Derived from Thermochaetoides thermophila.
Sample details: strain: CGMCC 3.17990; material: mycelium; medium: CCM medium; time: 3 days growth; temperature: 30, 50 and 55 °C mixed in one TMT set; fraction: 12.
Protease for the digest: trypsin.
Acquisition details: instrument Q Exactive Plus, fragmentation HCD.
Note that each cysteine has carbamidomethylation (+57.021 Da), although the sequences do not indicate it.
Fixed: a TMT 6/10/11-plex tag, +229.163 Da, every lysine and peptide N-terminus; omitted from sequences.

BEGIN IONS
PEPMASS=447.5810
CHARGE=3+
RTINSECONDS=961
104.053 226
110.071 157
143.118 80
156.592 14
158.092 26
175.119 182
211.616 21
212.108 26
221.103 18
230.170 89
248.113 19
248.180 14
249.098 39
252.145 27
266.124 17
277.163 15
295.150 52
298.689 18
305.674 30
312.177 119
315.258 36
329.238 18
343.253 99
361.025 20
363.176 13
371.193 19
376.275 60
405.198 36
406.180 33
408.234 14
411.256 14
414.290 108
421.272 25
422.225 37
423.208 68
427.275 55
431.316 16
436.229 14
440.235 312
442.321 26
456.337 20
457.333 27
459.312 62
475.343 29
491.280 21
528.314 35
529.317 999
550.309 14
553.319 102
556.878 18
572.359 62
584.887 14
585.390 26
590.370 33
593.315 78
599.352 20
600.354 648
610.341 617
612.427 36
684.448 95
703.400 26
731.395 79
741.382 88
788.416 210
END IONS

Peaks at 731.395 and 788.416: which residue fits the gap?
The gap equals 57.021 and corresponds to glycine (G), which has a residue mass of 57.021.

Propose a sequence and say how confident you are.
LADAMGIQHR, 0.99

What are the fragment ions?
529.317 = b3, 600.354 = b4, 610.341 = y5, 440.235 = y3, 104.053 = immonium M, 788.416 = b6, 175.119 = y1, 110.071 = immonium H, 312.177 = y2, 414.290 = b2, 553.319 = y4, 343.253 = b1, 230.170 = tag ion, 741.382 = y6, 731.395 = b5, 593.315 = y5-NH3, 423.208 = y3-NH3, 572.359 = a4, 295.150 = y2-NH3, 422.225 = y3-H2O, 315.258 = a1, 305.674 = y5++, 212.108 = y3-NH3++, 703.400 = a5, 158.092 = y1-NH3, 371.193 = y6++, 266.124 = QH internal, 277.163 = y4++, 436.229 = GIQH internal, 156.592 = y2++